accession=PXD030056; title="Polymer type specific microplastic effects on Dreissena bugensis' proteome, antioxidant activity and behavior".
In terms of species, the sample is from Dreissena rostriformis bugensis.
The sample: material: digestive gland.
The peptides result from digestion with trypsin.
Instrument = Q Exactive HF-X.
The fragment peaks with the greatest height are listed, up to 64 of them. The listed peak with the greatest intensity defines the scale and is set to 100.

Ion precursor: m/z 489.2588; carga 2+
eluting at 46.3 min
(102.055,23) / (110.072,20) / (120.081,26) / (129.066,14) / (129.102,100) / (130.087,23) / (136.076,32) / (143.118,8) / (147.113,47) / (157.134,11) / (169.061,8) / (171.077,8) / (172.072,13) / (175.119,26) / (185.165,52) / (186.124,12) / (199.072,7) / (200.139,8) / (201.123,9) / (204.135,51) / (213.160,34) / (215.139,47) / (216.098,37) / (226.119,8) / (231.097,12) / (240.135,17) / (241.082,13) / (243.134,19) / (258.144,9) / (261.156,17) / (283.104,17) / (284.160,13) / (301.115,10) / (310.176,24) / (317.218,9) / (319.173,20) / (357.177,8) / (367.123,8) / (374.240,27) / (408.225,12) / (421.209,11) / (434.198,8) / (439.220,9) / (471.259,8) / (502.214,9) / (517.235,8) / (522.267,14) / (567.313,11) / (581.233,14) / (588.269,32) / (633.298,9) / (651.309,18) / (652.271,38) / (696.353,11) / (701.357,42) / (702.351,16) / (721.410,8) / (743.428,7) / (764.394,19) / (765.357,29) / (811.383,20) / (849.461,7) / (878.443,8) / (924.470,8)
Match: VLIAM[+15.9949]DGSR
Match probability: 0.99
Alternative assignments: -
Chemical formula: C40H72N12O14S; Monoisotopic mass: 976.5012 Da; Cleavages seen: 7 of 8; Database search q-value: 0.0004; From protein: UspA domain-containing protein (DPMN_004530, A0A9D4MQH6); Residues: 9-17
Fragment assignments: {"y1": 175.119, "y3": 319.173, "y4": 434.198, "y5": 581.233, "y6": 652.271, "y7": 765.357, "y8": 878.443, "b2": 213.160, "y5-CH4SO": 517.235, "y7-CH4SO": 701.357, "a2": 185.165}